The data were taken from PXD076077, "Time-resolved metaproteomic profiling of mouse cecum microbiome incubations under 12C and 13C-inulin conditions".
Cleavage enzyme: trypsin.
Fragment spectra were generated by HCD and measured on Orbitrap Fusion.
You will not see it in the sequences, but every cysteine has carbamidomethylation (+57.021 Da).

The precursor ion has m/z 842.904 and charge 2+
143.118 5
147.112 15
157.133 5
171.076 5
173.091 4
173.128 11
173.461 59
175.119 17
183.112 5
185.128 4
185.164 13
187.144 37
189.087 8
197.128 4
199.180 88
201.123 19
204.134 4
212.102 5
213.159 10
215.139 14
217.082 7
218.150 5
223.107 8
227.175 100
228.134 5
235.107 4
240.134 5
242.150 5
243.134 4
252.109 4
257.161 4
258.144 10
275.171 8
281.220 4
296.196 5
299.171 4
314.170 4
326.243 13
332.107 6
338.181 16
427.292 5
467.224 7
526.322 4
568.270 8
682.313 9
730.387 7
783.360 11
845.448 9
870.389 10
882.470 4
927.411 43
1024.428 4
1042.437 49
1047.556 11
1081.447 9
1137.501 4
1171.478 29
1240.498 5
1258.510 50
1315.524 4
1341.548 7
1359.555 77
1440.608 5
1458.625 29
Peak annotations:
* 175.119 = y1
* 338.181 = y2
* 467.224 = y3
* 568.270 = y4
* 682.313 = y5
* 783.360 = y6
* 870.389 = y7
* 927.411 = y8
* 1042.437 = y9
* 1171.478 = y10
* 1258.510 = y11
* 1359.555 = y12
* 1458.625 = y13
* 227.175 = b2
* 326.243 = b3
* 427.292 = b4
* 1024.428 = y9-H2O
* 1240.498 = y11-H2O
* 1341.548 = y12-H2O
* 1440.608 = y13-H2O
* 199.180 = a2
* 171.076 = internal TS-H2O
* 173.128 = internal VT-CO
* 183.112 = internal VT-H2O
* 185.164 = internal LV-CO
* 189.087 = internal TS
* 201.123 = internal VT
* 213.159 = internal LV
* 217.082 = internal SE
* 332.107 = internal SED
ID: ILVTSEDGSTNTEYR
ID confidence: confident
Mods: none
Calculated mass: 1683.7952 Da
Explained intensity: 70%
Cleavages seen: 13 of 14
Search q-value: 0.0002
Order not fixed by the main ion series: none